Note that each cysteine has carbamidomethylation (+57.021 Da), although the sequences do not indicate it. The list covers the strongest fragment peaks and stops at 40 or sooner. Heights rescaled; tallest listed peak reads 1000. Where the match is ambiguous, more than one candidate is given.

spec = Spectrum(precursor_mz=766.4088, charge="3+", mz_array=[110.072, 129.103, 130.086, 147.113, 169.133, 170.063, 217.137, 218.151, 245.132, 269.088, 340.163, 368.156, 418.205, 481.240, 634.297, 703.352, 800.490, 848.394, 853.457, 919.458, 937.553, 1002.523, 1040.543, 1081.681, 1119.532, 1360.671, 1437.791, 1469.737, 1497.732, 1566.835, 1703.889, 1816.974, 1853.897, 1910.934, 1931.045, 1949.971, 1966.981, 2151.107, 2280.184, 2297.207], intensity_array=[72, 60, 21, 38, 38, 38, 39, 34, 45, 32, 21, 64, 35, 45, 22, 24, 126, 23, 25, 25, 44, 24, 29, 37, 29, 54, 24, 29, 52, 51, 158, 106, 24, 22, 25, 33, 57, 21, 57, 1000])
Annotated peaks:
  147.113 y1
  218.151 y2
  800.490 y8
  937.553 y9
  1437.791 y13
  1566.835 y14
  1703.889 y15
  1816.974 y16
  269.088 b3
  368.156 b4
  481.240 b5
  1119.532 b10
  1360.671 b12
  1497.732 b13
  1853.897 b17
  1966.981 b18
  1040.543 b19^2+
  2151.107 b20
  129.103 y1-H2O
  130.086 y1-NH3
  1949.971 b18-NH3
  340.163 a4
  1469.737 a13
  2297.207 p
  110.072 imm(H)
Best match: D(-h2o)GNVLLHEMQIQHPTASLIAK
Match probability: 0.85
Chemical formula: C101H165N29O30S
Theoretical neutral mass: 2296.1998 Da
Mass error: +2.1 ppm
Bond coverage: 13 of 20
Source protein: T-complex protein 1 subunit zeta (CCT6A, P40227)
Location: 59-79
Neutral mass: 2296.205 Da

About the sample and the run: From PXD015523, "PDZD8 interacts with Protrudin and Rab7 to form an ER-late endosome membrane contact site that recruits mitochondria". The sample was obtained from Homo sapiens. The peptides result from digestion with trypsin. The measurements were made on Q Exactive Plus. Peaks come from MaxQuant's processed lists, in which most multiply charged fragments are given as 1+.